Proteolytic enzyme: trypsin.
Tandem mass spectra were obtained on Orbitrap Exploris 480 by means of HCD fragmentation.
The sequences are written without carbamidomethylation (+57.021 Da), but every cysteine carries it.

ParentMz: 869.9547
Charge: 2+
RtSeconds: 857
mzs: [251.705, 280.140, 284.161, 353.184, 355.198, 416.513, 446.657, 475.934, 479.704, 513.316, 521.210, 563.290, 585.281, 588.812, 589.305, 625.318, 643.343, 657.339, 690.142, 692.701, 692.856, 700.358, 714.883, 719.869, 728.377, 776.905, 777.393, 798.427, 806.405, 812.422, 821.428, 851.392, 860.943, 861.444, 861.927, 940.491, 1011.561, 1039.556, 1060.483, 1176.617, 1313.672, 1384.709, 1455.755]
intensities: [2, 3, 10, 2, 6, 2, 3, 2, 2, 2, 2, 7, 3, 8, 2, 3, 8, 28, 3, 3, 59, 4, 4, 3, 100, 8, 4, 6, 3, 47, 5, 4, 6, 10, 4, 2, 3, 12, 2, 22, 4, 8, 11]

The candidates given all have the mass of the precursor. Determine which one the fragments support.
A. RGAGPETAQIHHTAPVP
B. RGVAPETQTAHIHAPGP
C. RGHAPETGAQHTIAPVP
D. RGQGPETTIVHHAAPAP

Answer D: RGQGPETTIVHHAAPAP. b and y ions with a match: 1 for A, 3 for B, 2 for C and 17 for D.

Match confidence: confident
Peak labels: int HAA at 280.140, y3 at 284.161, y4 at 355.198, y6 at 563.290, b11(2+) at 588.812, b6 at 625.318, b12(2+) at 657.339, b13(2+) at 692.856, y7 at 700.358, b14-17(2+) at 719.869, b14(2+) at 728.377, b15(2+) at 776.905, b16(2+) at 812.422, parent-18(2+) at 860.943, parent-17(2+) at 861.444, b9 at 940.491, a10 at 1011.561, b10 at 1039.556, b11 at 1176.617, b12 at 1313.672, b13 at 1384.709, b14 at 1455.755